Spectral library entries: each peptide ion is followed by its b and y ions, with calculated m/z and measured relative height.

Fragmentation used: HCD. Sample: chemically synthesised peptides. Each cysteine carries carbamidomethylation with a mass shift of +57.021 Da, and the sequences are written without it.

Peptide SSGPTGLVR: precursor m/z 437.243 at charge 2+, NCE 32
    175.071:25% b2
    175.119:21% y1
    222.650:1% y4^2
    232.093:1% b3
    273.174:2% y5^2
    274.187:14% y2
    321.700:100% y6^2
    329.146:1% b4
    350.211:9% y7^2
    387.271:12% y3
    393.727:1% y8^2
    430.193:1% b5
    444.293:82% y4
    545.341:78% y5
    642.393:47% y6
    699.415:79% y7
    786.447:7% y8

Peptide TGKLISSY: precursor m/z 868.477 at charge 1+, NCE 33
    159.076:2% b2
    182.081:5% y1
    269.113:4% y2
    287.171:36% b3
    356.145:3% y3
    400.255:100% b4
    513.340:35% b5
    600.372:9% b6
    710.408:2% y6
    767.430:1% y7

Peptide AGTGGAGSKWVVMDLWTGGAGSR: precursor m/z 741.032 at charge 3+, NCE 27
    175.119:3% y1
    230.114:4% b3
    287.135:3% b4
    303.154:4% y7^2
    319.172:5% y3
    344.156:3% b5
    390.210:4% y4
    396.193:6% y8^2
    415.194:5% b6
    447.231:15% y5
    486.749:6% b11^2
    504.252:72% y6
    536.283:12% b12^2
    601.803:5% b13^2
    605.300:100% y7
    659.316:51% b14^2
    687.342:7% b9
    715.858:12% b15^2
    791.379:79% y8
    808.898:11% b16^2
    859.422:10% b17^2
    873.421:10% b10
    903.951:5% y17^2
    904.464:22% y9
    972.490:24% b11
    996.491:7% y20^2
    1019.490:21% y10
    1071.558:18% b12
    1150.531:12% y11
    1202.599:7% b13
    1249.599:6% y12
    1317.626:10% b14
    1430.710:11% b15

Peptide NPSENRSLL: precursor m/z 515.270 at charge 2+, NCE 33
    132.102:30% y1
    212.103:16% b2
    245.186:6% y2
    299.135:2% b3
    393.180:3% b7^2
    458.248:61% y8^2
    488.319:6% y4
    602.362:35% y5
    731.405:58% y6
    785.354:5% b7
    818.437:100% y7
    898.438:6% b8
    915.489:14% y8

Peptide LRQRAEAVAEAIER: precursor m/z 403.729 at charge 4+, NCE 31
    175.119:41% y1
    209.126:7% y3^2
    244.645:2% y4^2
    252.149:1% b6^3
    270.192:2% b2
    277.680:2% b4^2
    304.162:60% y2
    377.720:23% b6^2
    413.238:50% b7^2
    417.246:53% y3
    462.772:78% b8^2
    488.283:52% y4
    498.291:87% b9^2
    562.812:100% b10^2
    598.331:25% b11^2
    617.325:11% y5
    688.362:2% y6
    754.432:1% b6
    825.469:1% b7
    924.537:1% b8

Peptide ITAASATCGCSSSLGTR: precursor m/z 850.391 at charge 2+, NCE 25
    175.119:8% y1
    215.139:12% b2
    276.167:3% y2
    286.176:12% b3
    333.188:35% y3
    357.213:26% b4
    444.245:13% b5
    446.272:12% y4
    515.282:23% b6
    533.304:13% y5
    593.253:7% y11^2
    616.330:10% b7
    620.336:18% y6
    628.772:3% y12^2
    672.288:16% y13^2
    707.368:30% y7
    707.806:31% y14^2
    743.325:51% y15^2
    776.361:10% b8
    793.849:17% y16^2
    833.382:6% b9
    867.399:15% y8
    924.420:66% y9
    993.413:8% b10
    1080.445:3% b11
    1084.451:82% y10
    1167.477:7% b12
    1185.499:100% y11
    1256.536:49% y12
    1343.568:52% y13
    1367.593:3% b14
    1414.605:11% y14
    1485.642:11% y15

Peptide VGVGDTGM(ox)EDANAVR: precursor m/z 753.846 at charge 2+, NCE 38
    157.097:60% b2
    175.119:55% y1
    274.187:17% y2
    345.224:17% y3
    459.267:20% y4
    530.305:100% y5
    645.331:50% y6
    774.374:60% y7
    921.409:13% y8
    978.431:31% y9
    1079.479:21% y10
    1194.505:10% y11
    1251.527:17% y12